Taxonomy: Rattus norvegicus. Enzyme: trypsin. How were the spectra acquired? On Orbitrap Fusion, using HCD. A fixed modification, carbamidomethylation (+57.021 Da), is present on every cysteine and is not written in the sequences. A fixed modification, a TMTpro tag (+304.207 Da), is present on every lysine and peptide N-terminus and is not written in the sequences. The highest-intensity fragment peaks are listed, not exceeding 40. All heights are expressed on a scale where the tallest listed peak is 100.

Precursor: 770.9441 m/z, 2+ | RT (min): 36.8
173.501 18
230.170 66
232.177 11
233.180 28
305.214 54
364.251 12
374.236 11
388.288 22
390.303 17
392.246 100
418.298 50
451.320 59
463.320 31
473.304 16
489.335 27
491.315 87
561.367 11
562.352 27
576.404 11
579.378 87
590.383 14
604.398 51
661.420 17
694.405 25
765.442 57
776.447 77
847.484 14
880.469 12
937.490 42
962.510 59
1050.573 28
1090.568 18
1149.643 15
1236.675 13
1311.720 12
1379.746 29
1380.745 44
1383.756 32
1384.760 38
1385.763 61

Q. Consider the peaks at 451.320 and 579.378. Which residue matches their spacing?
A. Between the peaks lies a gap of 128.058, matching glutamine (Q), for which the residue mass is 128.059.

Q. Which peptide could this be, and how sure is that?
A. SVLGDADQK
Estimated confidence: near certain, 99%

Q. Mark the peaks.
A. 451.320 y_1 +K, 579.378 y_2 +Q, 694.405 y_3 +D, 765.442 y_4 +A, 880.469 y_5 +D, 937.490 y_6 +G, 1050.573 y_7 +L, 1149.643 y_8 +V, 392.246 b_1 +S, 491.315 b_2 +V, 604.398 b_3 +L, 661.420 b_4 +G, 776.447 b_5 +D, 847.484 b_6 +A, 962.510 b_7 +D, 1090.568 b_8 +Q, 561.367 y_2-18, 562.352 y_2-17, 473.304 b_2-18, 364.251 a_1, 463.320 a_2, 576.404 a_3, 305.214 tag ion